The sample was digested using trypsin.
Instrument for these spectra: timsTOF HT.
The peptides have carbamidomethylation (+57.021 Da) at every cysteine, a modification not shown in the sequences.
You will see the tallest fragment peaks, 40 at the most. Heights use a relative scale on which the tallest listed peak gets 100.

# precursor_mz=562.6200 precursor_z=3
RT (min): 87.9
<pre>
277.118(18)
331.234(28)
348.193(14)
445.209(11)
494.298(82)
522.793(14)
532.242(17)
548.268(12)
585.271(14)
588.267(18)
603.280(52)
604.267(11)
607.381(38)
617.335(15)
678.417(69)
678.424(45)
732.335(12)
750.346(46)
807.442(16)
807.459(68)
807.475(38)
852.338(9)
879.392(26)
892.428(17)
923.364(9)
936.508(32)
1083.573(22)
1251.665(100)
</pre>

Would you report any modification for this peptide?
No modification to report.

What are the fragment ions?
331.23 -> y3 | 494.30 -> y4 | 607.38 -> y5 | 678.42 -> y6 | 807.46 -> y7 | 936.51 -> y8 | 1083.57 -> y9 | 1251.67 -> y11 | 532.24 -> b5 | 603.28 -> b6 | 750.35 -> b7 | 879.39 -> b8 | 617.34 -> y11-H2O(2+) | 585.27 -> b6-H2O | 732.34 -> b7-H2O | 277.12 -> internal FE | 348.19 -> internal ALY | 445.21 -> internal PAFE

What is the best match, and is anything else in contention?
GVYDPAFEEALYALK, 0.99

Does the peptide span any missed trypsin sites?
Missed sites: 0.

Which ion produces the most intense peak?
The ion y11 accounts for m/z 1251.665: the last 11 residues (PAFEEALYALK), charge 1+.

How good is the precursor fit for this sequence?
theoretical_mz=562.6189; error=+2.0 ppm.

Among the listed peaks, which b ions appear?
b5, b6, b7 and b8.